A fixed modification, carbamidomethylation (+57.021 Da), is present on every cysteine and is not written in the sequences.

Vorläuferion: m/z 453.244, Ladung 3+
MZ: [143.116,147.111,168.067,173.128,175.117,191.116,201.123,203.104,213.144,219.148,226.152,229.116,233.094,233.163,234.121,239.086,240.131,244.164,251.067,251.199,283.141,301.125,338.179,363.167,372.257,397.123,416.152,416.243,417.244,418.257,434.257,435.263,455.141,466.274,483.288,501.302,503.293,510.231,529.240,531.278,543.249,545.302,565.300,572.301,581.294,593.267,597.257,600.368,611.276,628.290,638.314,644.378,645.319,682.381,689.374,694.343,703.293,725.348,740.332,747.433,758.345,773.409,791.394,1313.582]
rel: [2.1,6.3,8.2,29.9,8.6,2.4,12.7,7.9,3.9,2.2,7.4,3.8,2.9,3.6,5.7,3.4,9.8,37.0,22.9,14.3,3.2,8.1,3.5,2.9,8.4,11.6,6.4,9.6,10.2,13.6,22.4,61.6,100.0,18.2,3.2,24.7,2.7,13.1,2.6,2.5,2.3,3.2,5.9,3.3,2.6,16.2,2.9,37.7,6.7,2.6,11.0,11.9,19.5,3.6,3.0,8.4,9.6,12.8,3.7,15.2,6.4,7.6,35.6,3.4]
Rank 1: KSM[Oxidation]FTFVEKPK, almost certain, 99%
Mods: oxidation on M3; Monoisotopic mass: 1356.7112 Da; Explained intensity: 25%; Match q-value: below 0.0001; Source protein: Synaptopodin (SYNPO, Q8N3V7); Location: 622-632; Taxon: Homo sapiens
Fragment ions:
147.111,y(1)
244.164,y(2)
372.257,y(3)
501.302,y(4)
600.368,y(5)
747.433,y(6)
363.167,b(3)
510.231,b(4)
611.276,b(5)
758.345,b(6)
226.152,y(2)-18
483.288,y(4)-18
593.267,b(5)-18
740.332,b(6)-18

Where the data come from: The specimen is from Homo sapiens. Sample conditions: material: kidney glomeruli (laser-microdissected, FFPE biopsy); clinical group: membranous nephropathy. The digestion used trypsin. These spectra were measured on Q Exactive.